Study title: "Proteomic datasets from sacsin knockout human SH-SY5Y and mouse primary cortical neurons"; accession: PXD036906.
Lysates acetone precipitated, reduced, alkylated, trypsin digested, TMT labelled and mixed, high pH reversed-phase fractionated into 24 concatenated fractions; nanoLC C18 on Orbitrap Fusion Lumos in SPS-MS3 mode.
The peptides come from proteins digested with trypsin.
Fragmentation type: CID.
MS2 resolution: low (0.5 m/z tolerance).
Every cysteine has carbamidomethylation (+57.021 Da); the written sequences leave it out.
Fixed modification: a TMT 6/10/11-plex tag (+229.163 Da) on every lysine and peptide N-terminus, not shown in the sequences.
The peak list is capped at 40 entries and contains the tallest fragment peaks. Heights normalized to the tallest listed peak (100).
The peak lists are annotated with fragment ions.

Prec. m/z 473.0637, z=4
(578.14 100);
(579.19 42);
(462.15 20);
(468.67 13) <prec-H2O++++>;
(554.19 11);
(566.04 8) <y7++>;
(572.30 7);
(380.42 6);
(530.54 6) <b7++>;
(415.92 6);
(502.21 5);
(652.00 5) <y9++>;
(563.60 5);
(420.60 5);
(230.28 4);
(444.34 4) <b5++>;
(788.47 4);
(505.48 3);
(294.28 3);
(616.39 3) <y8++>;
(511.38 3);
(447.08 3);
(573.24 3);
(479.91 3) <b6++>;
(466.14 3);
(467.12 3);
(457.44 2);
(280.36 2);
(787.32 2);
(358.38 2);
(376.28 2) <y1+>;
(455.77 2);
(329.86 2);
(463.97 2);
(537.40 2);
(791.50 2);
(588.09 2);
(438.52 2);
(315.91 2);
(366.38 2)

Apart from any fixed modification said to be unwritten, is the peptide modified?
No, none to report.

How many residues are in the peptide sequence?
It contains 10 residues.

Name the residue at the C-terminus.
The residue is lysine (K).

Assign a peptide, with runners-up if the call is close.
KATGAATPKK, high, 99%